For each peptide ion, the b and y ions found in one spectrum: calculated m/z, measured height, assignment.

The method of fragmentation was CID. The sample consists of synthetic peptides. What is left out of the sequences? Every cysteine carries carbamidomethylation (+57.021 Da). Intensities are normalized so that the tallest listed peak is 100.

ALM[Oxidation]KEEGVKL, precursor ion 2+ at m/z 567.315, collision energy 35
MZ: 185.128, RelativeIntensity: 6.0, id: b2+;
MZ: 260.197, RelativeIntensity: 33.2, id: y2+;
MZ: 273.168, RelativeIntensity: 0.3, id: y5++;
MZ: 332.164, RelativeIntensity: 5.9, id: b3+;
MZ: 359.265, RelativeIntensity: 1.5, id: y3+;
MZ: 388.186, RelativeIntensity: 0.5, id: b7++;
MZ: 401.737, RelativeIntensity: 0.5, id: y7++;
MZ: 416.287, RelativeIntensity: 16.2, id: y4+;
MZ: 437.721, RelativeIntensity: 0.7, id: b8++;
MZ: 460.259, RelativeIntensity: 3.5, id: b4+;
MZ: 475.255, RelativeIntensity: 45.6, id: y8++;
MZ: 501.768, RelativeIntensity: 18.9, id: b9++;
MZ: 531.797, RelativeIntensity: 14.9, id: y9++;
MZ: 545.329, RelativeIntensity: 15.2, id: y5+;
MZ: 589.301, RelativeIntensity: 10.7, id: b5+;
MZ: 674.372, RelativeIntensity: 15.6, id: y6+;
MZ: 718.344, RelativeIntensity: 14.6, id: b6+;
MZ: 775.365, RelativeIntensity: 6.9, id: b7+;
MZ: 802.467, RelativeIntensity: 24.8, id: y7+;
MZ: 874.434, RelativeIntensity: 100.0, id: b8+;
MZ: 949.502, RelativeIntensity: 17.2, id: y8+;
MZ: 1002.529, RelativeIntensity: 2.7, id: b9+

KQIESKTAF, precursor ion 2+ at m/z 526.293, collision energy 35
MZ: 166.086, RelativeIntensity: 15.6, id: y1+;
MZ: 237.123, RelativeIntensity: 19.7, id: y2+;
MZ: 250.147, RelativeIntensity: 0.2, id: b4++;
MZ: 257.161, RelativeIntensity: 11.5, id: b2+;
MZ: 277.153, RelativeIntensity: 2.3, id: y5++;
MZ: 338.171, RelativeIntensity: 8.1, id: y3+;
MZ: 341.674, RelativeIntensity: 2.2, id: y6++;
MZ: 357.711, RelativeIntensity: 1.8, id: b6++;
MZ: 370.245, RelativeIntensity: 29.6, id: b3+;
MZ: 398.216, RelativeIntensity: 0.7, id: y7++;
MZ: 408.235, RelativeIntensity: 11.5, id: b7++;
MZ: 443.753, RelativeIntensity: 84.8, id: b8++;
MZ: 462.245, RelativeIntensity: 6.6, id: y8++;
MZ: 466.266, RelativeIntensity: 11.2, id: y4+;
MZ: 499.287, RelativeIntensity: 36.6, id: b4+;
MZ: 553.298, RelativeIntensity: 45.1, id: y5+;
MZ: 586.320, RelativeIntensity: 18.9, id: b5+;
MZ: 682.341, RelativeIntensity: 43.0, id: y6+;
MZ: 714.414, RelativeIntensity: 68.7, id: b6+;
MZ: 795.425, RelativeIntensity: 100.0, id: y7+;
MZ: 815.462, RelativeIntensity: 14.5, id: b7+;
MZ: 886.499, RelativeIntensity: 11.0, id: b8+;
MZ: 923.483, RelativeIntensity: 67.1, id: y8+

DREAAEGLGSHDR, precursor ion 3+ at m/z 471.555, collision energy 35
MZ: 145.577, RelativeIntensity: 0.1, id: y2++;
MZ: 175.119, RelativeIntensity: 7.8, id: y1+;
MZ: 201.093, RelativeIntensity: 1.6, id: b3++;
MZ: 214.106, RelativeIntensity: 7.7, id: y3++;
MZ: 257.622, RelativeIntensity: 9.8, id: y4++;
MZ: 272.130, RelativeIntensity: 2.9, id: b5++;
MZ: 272.135, RelativeIntensity: 2.9, id: b2+;
MZ: 286.133, RelativeIntensity: 25.5, id: y5++;
MZ: 290.146, RelativeIntensity: 7.3, id: y2+;
MZ: 336.651, RelativeIntensity: 1.9, id: b6++;
MZ: 342.675, RelativeIntensity: 9.1, id: y6++;
MZ: 365.162, RelativeIntensity: 7.8, id: b7++;
MZ: 371.186, RelativeIntensity: 31.3, id: y7++;
MZ: 401.178, RelativeIntensity: 2.8, id: b3+;
MZ: 421.704, RelativeIntensity: 6.1, id: b8++;
MZ: 427.205, RelativeIntensity: 29.9, id: y3+;
MZ: 435.707, RelativeIntensity: 4.5, id: y8++;
MZ: 450.215, RelativeIntensity: 4.2, id: b9++;
MZ: 493.731, RelativeIntensity: 1.5, id: b10++;
MZ: 506.744, RelativeIntensity: 1.1, id: y10++;
MZ: 514.237, RelativeIntensity: 21.8, id: y4+;
MZ: 543.252, RelativeIntensity: 14.7, id: b5+;
MZ: 562.260, RelativeIntensity: 7.2, id: b11++;
MZ: 571.258, RelativeIntensity: 100.0, id: y5+;
MZ: 571.265, RelativeIntensity: 100.0, id: y11++;
MZ: 619.773, RelativeIntensity: 21.8, id: b12++;
MZ: 649.316, RelativeIntensity: 0.2, id: y12++;
MZ: 672.295, RelativeIntensity: 22.9, id: b6+;
MZ: 684.342, RelativeIntensity: 5.5, id: y6+;
MZ: 729.316, RelativeIntensity: 59.0, id: b7+;
MZ: 741.364, RelativeIntensity: 9.2, id: y7+;
MZ: 842.400, RelativeIntensity: 11.5, id: b8+;
MZ: 870.406, RelativeIntensity: 0.9, id: y8+;
MZ: 899.422, RelativeIntensity: 3.6, id: b9+;
MZ: 941.444, RelativeIntensity: 0.1, id: y9+;
MZ: 986.454, RelativeIntensity: 1.8, id: b10+;
MZ: 1141.523, RelativeIntensity: 0.1, id: y11+

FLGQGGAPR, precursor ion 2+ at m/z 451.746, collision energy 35
MZ: 175.119, RelativeIntensity: 1.6, id: y1+;
MZ: 229.130, RelativeIntensity: 0.1, id: y5++;
MZ: 261.160, RelativeIntensity: 37.1, id: b2+;
MZ: 272.172, RelativeIntensity: 11.3, id: y2+;
MZ: 293.159, RelativeIntensity: 1.0, id: y6++;
MZ: 318.181, RelativeIntensity: 5.7, id: b3+;
MZ: 321.670, RelativeIntensity: 2.7, id: y7++;
MZ: 343.209, RelativeIntensity: 3.8, id: y3+;
MZ: 378.212, RelativeIntensity: 4.5, id: y8++;
MZ: 400.230, RelativeIntensity: 10.0, id: y4+;
MZ: 446.240, RelativeIntensity: 0.2, id: b4+;
MZ: 457.252, RelativeIntensity: 29.7, id: y5+;
MZ: 503.261, RelativeIntensity: 3.4, id: b5+;
MZ: 560.283, RelativeIntensity: 1.1, id: b6+;
MZ: 585.310, RelativeIntensity: 8.0, id: y6+;
MZ: 631.320, RelativeIntensity: 2.9, id: b7+;
MZ: 642.332, RelativeIntensity: 100.0, id: y7+;
MZ: 728.373, RelativeIntensity: 0.5, id: b8+;
MZ: 755.416, RelativeIntensity: 2.4, id: y8+

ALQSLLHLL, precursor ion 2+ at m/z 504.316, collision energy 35
MZ: 185.128, RelativeIntensity: 8.6, id: b2+;
MZ: 245.186, RelativeIntensity: 7.3, id: y2+;
MZ: 248.168, RelativeIntensity: 0.1, id: y4++;
MZ: 304.710, RelativeIntensity: 0.2, id: y5++;
MZ: 313.187, RelativeIntensity: 9.5, id: b3+;
MZ: 382.227, RelativeIntensity: 27.7, id: b7++;
MZ: 382.245, RelativeIntensity: 27.7, id: y3+;
MZ: 400.219, RelativeIntensity: 4.1, id: b4+;
MZ: 412.255, RelativeIntensity: 56.2, id: y7++;
MZ: 438.769, RelativeIntensity: 6.2, id: b8++;
MZ: 468.797, RelativeIntensity: 4.2, id: y8++;
MZ: 495.329, RelativeIntensity: 100.0, id: y4+;
MZ: 513.303, RelativeIntensity: 9.6, id: b5+;
MZ: 608.413, RelativeIntensity: 9.5, id: y5+;
MZ: 626.387, RelativeIntensity: 12.1, id: b6+;
MZ: 695.445, RelativeIntensity: 37.3, id: y6+;
MZ: 763.446, RelativeIntensity: 14.6, id: b7+;
MZ: 823.504, RelativeIntensity: 21.9, id: y7+;
MZ: 876.530, RelativeIntensity: 9.7, id: b8+;
MZ: 936.588, RelativeIntensity: 0.1, id: y8+

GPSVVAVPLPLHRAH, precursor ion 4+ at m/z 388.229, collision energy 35
MZ: 114.061, RelativeIntensity: 0.1, id: y2++;
MZ: 128.410, RelativeIntensity: 0.1, id: y3+++;
MZ: 155.081, RelativeIntensity: 0.1, id: b2+;
MZ: 156.077, RelativeIntensity: 0.2, id: y1+;
MZ: 174.096, RelativeIntensity: 0.1, id: y4+++;
MZ: 192.111, RelativeIntensity: 0.1, id: y3++;
MZ: 227.114, RelativeIntensity: 0.1, id: y2+;
MZ: 242.114, RelativeIntensity: 0.1, id: b3+;
MZ: 244.142, RelativeIntensity: 0.1, id: y6+++;
MZ: 260.641, RelativeIntensity: 0.1, id: y4++;
MZ: 314.187, RelativeIntensity: 24.9, id: y8+++;
MZ: 317.183, RelativeIntensity: 0.1, id: y5++;
MZ: 341.182, RelativeIntensity: 0.3, id: b4+;
MZ: 347.210, RelativeIntensity: 2.0, id: y9+++;
MZ: 365.709, RelativeIntensity: 1.1, id: y6++;
MZ: 370.889, RelativeIntensity: 2.0, id: y10+++;
MZ: 383.215, RelativeIntensity: 0.1, id: y3+;
MZ: 403.912, RelativeIntensity: 0.1, id: y11+++;
MZ: 422.251, RelativeIntensity: 0.9, id: y7++;
MZ: 436.935, RelativeIntensity: 0.1, id: y12+++;
MZ: 440.250, RelativeIntensity: 0.6, id: b5+;
MZ: 441.935, RelativeIntensity: 0.1, id: b13+++;
MZ: 465.945, RelativeIntensity: 0.5, id: y13+++;
MZ: 470.777, RelativeIntensity: 100.0, id: y8++;
MZ: 498.296, RelativeIntensity: 0.1, id: y14+++;
MZ: 511.287, RelativeIntensity: 18.6, id: b6+;
MZ: 520.274, RelativeIntensity: 1.0, id: y4+;
MZ: 520.312, RelativeIntensity: 1.0, id: y9++;
MZ: 555.830, RelativeIntensity: 0.9, id: y10++;
MZ: 605.364, RelativeIntensity: 0.2, id: y11++;
MZ: 610.356, RelativeIntensity: 3.1, id: b7+;
MZ: 633.358, RelativeIntensity: 0.1, id: y5+;
MZ: 662.398, RelativeIntensity: 0.1, id: b13++;
MZ: 707.409, RelativeIntensity: 0.1, id: b8+;
MZ: 730.411, RelativeIntensity: 0.1, id: y6+;
MZ: 917.545, RelativeIntensity: 0.1, id: b10+

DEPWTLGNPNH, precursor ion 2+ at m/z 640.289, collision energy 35
MZ: 245.077, RelativeIntensity: 1.5, id: b2+;
MZ: 270.120, RelativeIntensity: 0.6, id: y2+;
MZ: 326.164, RelativeIntensity: 0.2, id: y6++;
MZ: 342.130, RelativeIntensity: 0.7, id: b3+;
MZ: 367.172, RelativeIntensity: 6.3, id: y3+;
MZ: 376.688, RelativeIntensity: 0.1, id: y7++;
MZ: 469.728, RelativeIntensity: 0.3, id: y8++;
MZ: 481.215, RelativeIntensity: 5.2, id: y4+;
MZ: 518.254, RelativeIntensity: 100.0, id: y9++;
MZ: 528.209, RelativeIntensity: 2.1, id: b4+;
MZ: 538.237, RelativeIntensity: 18.2, id: y5+;
MZ: 582.775, RelativeIntensity: 2.2, id: y10++;
MZ: 629.257, RelativeIntensity: 3.5, id: b5+;
MZ: 651.321, RelativeIntensity: 6.6, id: y6+;
MZ: 742.341, RelativeIntensity: 7.4, id: b6+;
MZ: 752.369, RelativeIntensity: 8.8, id: y7+;
MZ: 799.362, RelativeIntensity: 4.0, id: b7+;
MZ: 913.405, RelativeIntensity: 5.0, id: b8+;
MZ: 938.448, RelativeIntensity: 1.6, id: y8+;
MZ: 1010.458, RelativeIntensity: 0.2, id: b9+;
MZ: 1035.501, RelativeIntensity: 6.1, id: y9+;
MZ: 1124.501, RelativeIntensity: 0.6, id: b10+